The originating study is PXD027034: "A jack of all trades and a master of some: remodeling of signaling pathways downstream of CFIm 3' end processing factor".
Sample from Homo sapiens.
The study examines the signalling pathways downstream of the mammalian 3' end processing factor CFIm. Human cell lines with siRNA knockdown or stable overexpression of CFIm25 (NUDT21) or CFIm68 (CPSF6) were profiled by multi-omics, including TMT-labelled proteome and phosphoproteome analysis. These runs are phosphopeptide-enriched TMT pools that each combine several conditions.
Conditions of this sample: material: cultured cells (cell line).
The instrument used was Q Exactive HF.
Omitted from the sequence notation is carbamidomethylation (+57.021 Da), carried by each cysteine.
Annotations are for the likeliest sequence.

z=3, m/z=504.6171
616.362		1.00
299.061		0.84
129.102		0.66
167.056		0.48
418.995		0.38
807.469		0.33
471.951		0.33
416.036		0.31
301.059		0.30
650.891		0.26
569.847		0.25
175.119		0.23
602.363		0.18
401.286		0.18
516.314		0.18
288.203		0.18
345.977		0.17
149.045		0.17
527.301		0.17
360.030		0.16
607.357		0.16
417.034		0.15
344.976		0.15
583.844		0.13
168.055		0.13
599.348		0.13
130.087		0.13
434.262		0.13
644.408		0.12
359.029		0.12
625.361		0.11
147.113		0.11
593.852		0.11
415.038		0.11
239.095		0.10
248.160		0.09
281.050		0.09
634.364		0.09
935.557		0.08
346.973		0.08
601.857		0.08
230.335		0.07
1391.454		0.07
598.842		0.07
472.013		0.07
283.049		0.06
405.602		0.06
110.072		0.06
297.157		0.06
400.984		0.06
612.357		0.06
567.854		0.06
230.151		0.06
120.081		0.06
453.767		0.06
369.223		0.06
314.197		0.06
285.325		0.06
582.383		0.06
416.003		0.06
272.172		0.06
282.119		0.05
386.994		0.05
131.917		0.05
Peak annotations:
175.119,y1
288.203,y2
401.286,y3
516.314,y4
644.408,y5
807.469,y6
935.557,y7
567.854,y9²⁺
314.197,y5-NH3²⁺
602.363,y10-H3PO4²⁺
650.891,y11-H3PO4²⁺
471.951,precursor-H3PO4³⁺
Top hit: IPS(+79.97)AKKYKDIIR - near certain, 99%
Molecular formula: C66H115N18O20P
Matched intensity: 21%
Backbone bonds with an ion: 8 of 11